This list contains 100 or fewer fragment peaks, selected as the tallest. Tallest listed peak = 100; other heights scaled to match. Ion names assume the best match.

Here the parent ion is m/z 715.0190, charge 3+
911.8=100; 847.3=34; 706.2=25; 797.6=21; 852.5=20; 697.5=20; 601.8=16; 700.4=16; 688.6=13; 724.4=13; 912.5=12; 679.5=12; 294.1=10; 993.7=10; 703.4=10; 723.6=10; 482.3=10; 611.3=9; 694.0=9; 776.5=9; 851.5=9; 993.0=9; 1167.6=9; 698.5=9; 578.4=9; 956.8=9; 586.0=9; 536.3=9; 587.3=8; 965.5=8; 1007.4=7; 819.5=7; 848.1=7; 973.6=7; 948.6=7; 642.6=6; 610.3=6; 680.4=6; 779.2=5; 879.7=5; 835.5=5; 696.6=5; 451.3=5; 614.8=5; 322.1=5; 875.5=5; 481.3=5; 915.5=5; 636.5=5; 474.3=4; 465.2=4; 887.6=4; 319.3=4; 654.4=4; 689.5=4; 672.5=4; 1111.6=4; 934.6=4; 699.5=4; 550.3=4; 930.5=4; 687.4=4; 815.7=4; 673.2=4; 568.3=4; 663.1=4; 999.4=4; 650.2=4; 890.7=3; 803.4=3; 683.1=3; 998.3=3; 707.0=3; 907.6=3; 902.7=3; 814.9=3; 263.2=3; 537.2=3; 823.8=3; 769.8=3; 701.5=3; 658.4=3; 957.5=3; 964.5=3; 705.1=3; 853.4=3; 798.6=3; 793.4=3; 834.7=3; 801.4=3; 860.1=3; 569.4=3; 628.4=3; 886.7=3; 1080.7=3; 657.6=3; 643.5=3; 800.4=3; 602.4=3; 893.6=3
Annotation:
ion	m/z
y8	915.5
y9^2 +R	536.3
y10^2 +V	586.0
y13^2 +M[Oxidation]YI	797.6
y14^2 +V	847.3
y15^2 +E	911.8
y16^2 +Y	993.0
b2 +[Carbamidomethyl]-TY	322.1
b3 +E	451.3
b4 +V	550.3
b5 +M[Oxidation]	697.5
a2	294.1
b5 iso1	698.5
Putative peptide: [Carbamidomethyl]-TYEVM[Oxidation]YIVRPNIEEDAK [strong, 85%]
Calculated monoisotopic mass: 2142.0303 Da | Cleavages seen: 8 of 16 | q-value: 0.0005 | Protein: Small ribosomal subunit protein bS6 (rpsF, A6QE47) | Residues: 3-19 | Taxon: Staphylococcus aureus | Neutral mass: 2142.035 Da

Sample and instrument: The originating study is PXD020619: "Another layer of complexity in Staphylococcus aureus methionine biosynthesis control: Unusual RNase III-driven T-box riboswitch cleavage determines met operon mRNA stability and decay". Material from Staphylococcus aureus subsp. aureus str. Newman was analysed. Experimental condition: strain: Newman; material: cells; medium: chemically defined medium without methionine; treatment: methionine addition after methionine deprivation; dose: 10 mM methionine; time: 60 min after methionine addition; method: Orbitrap Elite, label-free. The enzyme used for digestion was trypsin. For these spectra the fragmentation method was CID. Fragment masses are of low resolution, good to about 0.5 m/z.